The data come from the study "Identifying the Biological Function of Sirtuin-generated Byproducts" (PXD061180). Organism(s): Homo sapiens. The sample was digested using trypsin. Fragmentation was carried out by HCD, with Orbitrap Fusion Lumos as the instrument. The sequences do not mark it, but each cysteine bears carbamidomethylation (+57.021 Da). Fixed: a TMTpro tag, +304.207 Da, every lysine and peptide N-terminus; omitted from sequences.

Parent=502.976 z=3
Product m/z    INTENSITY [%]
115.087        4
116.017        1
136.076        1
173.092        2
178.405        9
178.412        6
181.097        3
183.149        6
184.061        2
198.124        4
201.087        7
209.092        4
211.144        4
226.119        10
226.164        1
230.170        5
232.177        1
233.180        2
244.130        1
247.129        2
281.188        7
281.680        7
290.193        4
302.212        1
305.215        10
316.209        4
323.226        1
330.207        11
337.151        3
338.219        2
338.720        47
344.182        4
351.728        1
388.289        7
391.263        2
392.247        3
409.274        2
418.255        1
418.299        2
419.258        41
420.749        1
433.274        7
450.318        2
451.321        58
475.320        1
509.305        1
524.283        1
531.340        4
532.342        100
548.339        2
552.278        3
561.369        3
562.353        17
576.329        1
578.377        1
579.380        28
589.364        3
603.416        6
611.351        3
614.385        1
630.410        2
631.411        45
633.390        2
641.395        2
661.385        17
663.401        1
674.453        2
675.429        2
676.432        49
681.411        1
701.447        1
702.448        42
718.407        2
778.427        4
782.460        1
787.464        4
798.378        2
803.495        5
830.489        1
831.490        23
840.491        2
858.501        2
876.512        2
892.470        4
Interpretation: NLVAEPQK
Match confidence: 99%
Chemical formula: C55[13C]14H117N13[15N]4O19 | Theoretical neutral mass: 1505.9063 Da | Share of listed intensity explained: 76% | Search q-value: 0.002 | Protein match: Condensin complex subunit 2 (NCAPH, Q15003) | Location: 620-627 | Species: Homo sapiens | Peptide ends: one end was not made by the enzyme
Labelled peaks:
| m/z | ion |
|---|---|
| 451.321 | y1+ +K |
| 226.164 | y1++ |
| 579.380 | y2+ +Q |
| 290.193 | y2++ |
| 676.432 | y3+ +P |
| 338.720 | y3++ |
| 876.512 | y5+ +AE |
| 419.258 | b1+ +N |
| 532.342 | b2+ +L |
| 631.411 | b3+ +V |
| 702.448 | b4+ +A |
| 831.490 | b5+ +E |
| 561.369 | y2-H2O+ |
| 562.353 | y2-NH3+ |
| 281.680 | y2-NH3++ |
| 330.207 | y3-NH3++ |
| 787.464 | y4-H2O+ |
| 858.501 | y5-H2O+ |
| 614.385 | b3-NH3+ |
| 391.263 | a1+ |
| 603.416 | a3+ |
| 674.453 | a4+ |
| 803.495 | a5+ |
| 173.092 | AE-CO internal |
| 198.124 | PQ-CO internal |
| 201.087 | AE internal |
| 226.119 | PQ internal |
| 305.215 | tag ion |